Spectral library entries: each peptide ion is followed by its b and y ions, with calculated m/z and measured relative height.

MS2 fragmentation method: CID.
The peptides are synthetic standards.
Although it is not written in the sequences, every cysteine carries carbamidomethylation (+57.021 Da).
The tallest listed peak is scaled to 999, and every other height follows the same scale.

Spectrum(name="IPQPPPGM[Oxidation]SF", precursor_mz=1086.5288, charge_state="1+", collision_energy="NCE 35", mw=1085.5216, peaks=[(339.203, 1, "b3"), (400.154, 3, "y3"), (436.255, 4, "b4"), (457.175, 1, "y4"), (533.308, 5, "b5"), (554.228, 39, "y5"), (630.361, 5, "b6"), (651.281, 172, "y6"), (687.382, 9, "b7"), (748.333, 999, "y7"), (834.418, 32, "b8"), (876.392, 36, "y8"), (921.450, 24, "b9"), (973.445, 27, "y9")])

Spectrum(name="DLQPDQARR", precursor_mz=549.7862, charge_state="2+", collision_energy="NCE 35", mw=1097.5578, peaks=[(175.119, 30, "y1"), (229.118, 39, "b2"), (265.662, 90, "y4 2+"), (323.175, 14, "y5 2+"), (331.220, 2, "y2"), (357.177, 57, "b3"), (371.701, 120, "y6 2+"), (402.257, 5, "y3"), (435.731, 13, "y7 2+"), (454.230, 8, "b4"), (462.730, 3, "b8 2+"), (492.273, 999, "y8 2+"), (530.316, 224, "y4"), (569.257, 18, "b5"), (645.343, 8, "y5"), (697.315, 3, "b6"), (742.395, 66, "y6"), (870.454, 1, "y7"), (924.453, 46, "b8")])

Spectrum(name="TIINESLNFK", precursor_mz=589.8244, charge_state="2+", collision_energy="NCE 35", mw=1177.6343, peaks=[(215.139, 243, "b2"), (294.181, 62, "y2"), (328.223, 72, "b3"), (369.195, 1, "y6 2+"), (408.224, 116, "y3"), (426.217, 2, "y7 2+"), (442.266, 29, "b4"), (482.759, 363, "y8 2+"), (521.308, 51, "y4"), (539.301, 20, "y9 2+"), (571.309, 79, "b5"), (608.340, 176, "y5"), (658.341, 22, "b6"), (737.383, 127, "y6"), (771.425, 28, "b7"), (851.426, 416, "y7"), (885.468, 39, "b8"), (964.510, 999, "y8"), (1032.536, 22, "b9"), (1077.594, 5, "y9")])

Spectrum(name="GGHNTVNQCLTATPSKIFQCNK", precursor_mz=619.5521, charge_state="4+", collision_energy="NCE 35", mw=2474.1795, peaks=[(211.097, 7, "y3 2+"), (234.104, 5, "b5 2+"), (252.109, 9, "b3"), (261.156, 14, "y2"), (275.126, 13, "y4 2+"), (313.169, 3, "y7 3+"), (340.659, 17, "b7 2+"), (342.180, 18, "y8 3+"), (366.152, 23, "b4"), (374.531, 25, "y9 3+"), (404.688, 106, "b8 2+"), (408.213, 10, "y10 3+"), (421.186, 17, "y3"), (431.892, 15, "y11 3+"), (465.575, 41, "y12 3+"), (467.200, 70, "b5"), (469.250, 22, "y7 2+"), (484.704, 137, "b9 2+"), (503.269, 38, "y13 3+"), (541.246, 197, "b10 2+"), (549.245, 23, "y4"), (556.613, 100, "y14 3+"), (561.292, 102, "y9 2+"), (566.268, 166, "b6"), (591.770, 110, "b11 2+"), (599.299, 181, "y15 3+"), (611.816, 353, "y10 2+"), (637.313, 256, "y16 3+"), (647.335, 383, "y11 2+"), (670.336, 19, "y17 3+"), (677.812, 19, "b13 2+"), (680.311, 87, "b7"), (685.674, 14, "b19 3+"), (696.313, 22, "y5"), (697.858, 999, "y12 2+"), (726.338, 7, "b14 2+"), (739.018, 7, "b20 3+"), (754.401, 617, "y13 2+"), (769.854, 10, "b15 2+"), (777.032, 13, "b21 3+"), (787.719, 4, "y20 3+"), (808.370, 46, "b8"), (809.397, 25, "y6"), (833.902, 6, "b16 2+"), (834.416, 317, "y14 2+"), (890.444, 15, "b17 2+"), (898.445, 46, "y15 2+"), (937.492, 5, "y7"), (955.467, 83, "y16 2+"), (968.400, 23, "b9"), (1081.484, 20, "b10"), (1112.546, 1, "y19 2+"), (1121.577, 3, "y9")])

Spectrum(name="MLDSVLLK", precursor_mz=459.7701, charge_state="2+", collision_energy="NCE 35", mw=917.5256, peaks=[(147.113, 16, "y1"), (245.132, 241, "b2"), (260.197, 27, "y2"), (280.194, 1, "y5 2+"), (337.708, 1, "y6 2+"), (360.159, 41, "b3"), (373.281, 23, "y3"), (394.250, 9, "y7 2+"), (447.191, 7, "b4"), (472.349, 15, "y4"), (546.259, 9, "b5"), (559.381, 73, "y5"), (659.343, 19, "b6"), (674.408, 999, "y6"), (772.427, 21, "b7"), (787.492, 278, "y7")])

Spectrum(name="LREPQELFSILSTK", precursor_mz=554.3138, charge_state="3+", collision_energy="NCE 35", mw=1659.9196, peaks=[(200.121, 5, "b3 2+"), (224.642, 1, "y4 2+"), (248.160, 58, "y2"), (270.192, 56, "b2"), (281.184, 13, "y5 2+"), (312.677, 130, "b5 2+"), (324.700, 27, "y6 2+"), (335.193, 469, "y3"), (377.198, 311, "b6 2+"), (398.234, 240, "y7 2+"), (399.235, 39, "b3"), (433.740, 970, "b7 2+"), (448.277, 395, "y4"), (454.776, 145, "y8 2+"), (496.288, 32, "b4"), (507.274, 648, "b8 2+"), (519.297, 59, "y9 2+"), (561.361, 193, "y5"), (583.327, 5, "y10 2+"), (607.332, 282, "b10 2+"), (624.346, 115, "b5"), (631.853, 20, "y11 2+"), (648.393, 838, "y6"), (663.874, 642, "b11 2+"), (696.374, 30, "y12 2+"), (707.390, 173, "b12 2+"), (753.389, 309, "b6"), (757.914, 65, "b13 2+"), (774.425, 15, "y13 2+"), (795.461, 999, "y7"), (866.473, 180, "b7"), (908.545, 117, "y8"), (1013.541, 16, "b8"), (1037.588, 67, "y9"), (1100.573, 12, "b9"), (1213.658, 9, "b10")])

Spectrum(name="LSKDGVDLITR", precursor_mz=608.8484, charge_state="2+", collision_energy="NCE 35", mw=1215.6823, peaks=[(175.119, 18, "y1"), (201.123, 13, "b2"), (251.137, 4, "b5 2+"), (276.167, 55, "y2"), (309.184, 3, "y5 2+"), (329.218, 48, "b3"), (358.185, 5, "b7 2+"), (387.229, 53, "y7 2+"), (389.251, 60, "y3"), (414.727, 353, "b8 2+"), (444.245, 201, "b4"), (471.269, 7, "b9 2+"), (501.267, 30, "b5"), (502.335, 346, "y4"), (508.790, 999, "y9 2+"), (521.793, 8, "b10 2+"), (600.335, 407, "b6"), (617.362, 257, "y5"), (715.362, 160, "b7"), (716.430, 137, "y6"), (773.452, 504, "y7"), (828.446, 208, "b8"), (888.479, 765, "y8"), (941.530, 55, "b9"), (1016.573, 71, "y9"), (1042.578, 29, "b10"), (1103.605, 17, "y10")])

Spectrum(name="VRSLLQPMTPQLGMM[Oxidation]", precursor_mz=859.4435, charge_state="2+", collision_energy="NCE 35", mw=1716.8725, peaks=[(256.177, 2, "b2"), (297.094, 16, "y2"), (343.209, 4, "b3"), (354.115, 23, "y3"), (456.293, 18, "b4"), (463.268, 2, "b8 2+"), (467.199, 53, "y4"), (562.318, 1, "b10 2+"), (569.377, 125, "b5"), (595.258, 12, "y5"), (626.348, 3, "b11 2+"), (682.890, 9, "b12 2+"), (692.311, 556, "y6"), (697.436, 999, "b6"), (711.400, 36, "b13 2+"), (776.921, 210, "b14 2+"), (793.358, 144, "y7"), (794.488, 42, "b7"), (809.909, 5, "y14 2+"), (924.399, 10, "y8"), (925.529, 163, "b8"), (1021.452, 869, "y9"), (1026.576, 579, "b9"), (1123.629, 4, "b10"), (1149.510, 113, "y10"), (1251.688, 89, "b11"), (1262.594, 16, "y11"), (1364.772, 127, "b12"), (1375.678, 3, "y12"), (1421.793, 32, "b13"), (1462.710, 20, "y13"), (1552.834, 24, "b14")])

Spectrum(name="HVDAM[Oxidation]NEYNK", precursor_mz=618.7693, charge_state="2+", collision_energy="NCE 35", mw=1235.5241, peaks=[(237.135, 260, "b2"), (261.156, 40, "y2"), (334.156, 91, "y5 2+"), (342.642, 16, "b6 2+"), (352.162, 45, "b3"), (407.163, 14, "b7 2+"), (423.199, 16, "b4"), (424.219, 180, "y3"), (443.192, 17, "y7 2+"), (550.240, 30, "y9 2+"), (553.262, 47, "y4"), (570.234, 305, "b5"), (667.305, 24, "y5"), (684.277, 21, "b6"), (813.320, 107, "b7"), (814.340, 84, "y6"), (885.377, 223, "y7"), (976.383, 101, "b8"), (1000.404, 999, "y8"), (1090.426, 87, "b9"), (1099.472, 134, "y9")])

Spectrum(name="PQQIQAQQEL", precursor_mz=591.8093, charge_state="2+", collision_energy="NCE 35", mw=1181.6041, peaks=[(226.119, 76, "b2"), (261.145, 99, "y2"), (354.177, 370, "b3"), (389.203, 960, "y3"), (467.261, 986, "b4"), (517.262, 999, "y4"), (595.320, 58, "b5"), (666.357, 891, "b6"), (716.357, 652, "y6"), (794.416, 992, "b7"), (829.441, 173, "y7"), (922.474, 328, "b8"), (957.500, 6, "y8"), (1051.517, 69, "b9")])

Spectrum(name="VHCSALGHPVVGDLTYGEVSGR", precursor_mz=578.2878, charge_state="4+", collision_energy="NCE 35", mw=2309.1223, peaks=[(175.119, 22, "y1"), (199.086, 7, "b3 2+"), (209.624, 9, "y4 2+"), (232.140, 121, "y2"), (237.135, 41, "b2"), (274.145, 16, "y5 2+"), (278.121, 5, "b5 2+"), (288.138, 18, "b8 3+"), (302.656, 65, "y6 2+"), (319.172, 319, "y3"), (353.512, 11, "b10 3+"), (363.174, 3, "b7 2+"), (384.188, 442, "y7 2+"), (386.534, 11, "b11 3+"), (397.165, 17, "b3"), (405.541, 5, "b12 3+"), (418.241, 377, "y4"), (431.703, 42, "b8 2+"), (434.712, 51, "y8 2+"), (480.229, 17, "b9 2+"), (481.578, 21, "b14 3+"), (484.197, 15, "b4"), (491.254, 30, "y9 2+"), (515.261, 451, "b15 3+"), (529.271, 43, "y15 3+"), (529.764, 34, "b10 2+"), (547.283, 247, "y5"), (548.278, 85, "y16 3+"), (555.234, 86, "b5"), (569.615, 417, "b16 3+"), (588.623, 190, "b17 3+"), (604.305, 724, "y6"), (609.651, 18, "y18 3+"), (631.637, 443, "b18 3+"), (638.662, 12, "y19 3+"), (664.660, 739, "b19 3+"), (676.346, 33, "y13 2+"), (693.670, 679, "b20 3+"), (712.677, 28, "b21 3+"), (721.864, 335, "b14 2+"), (724.873, 11, "y14 2+"), (725.340, 35, "b7"), (737.692, 33, "y21 3+"), (767.368, 245, "y7"), (772.388, 999, "b15 2+"), (793.402, 27, "y15 2+"), (853.920, 326, "b16 2+"), (862.399, 14, "b8"), (868.416, 27, "y8"), (878.455, 7, "y17 2+"), (882.430, 126, "b17 2+"), (946.952, 222, "b18 2+"), (957.489, 7, "y19 2+"), (959.452, 3, "b9"), (981.500, 5, "y9"), (996.486, 7, "b19 2+"), (1058.520, 9, "b10"), (1157.588, 4, "b11")])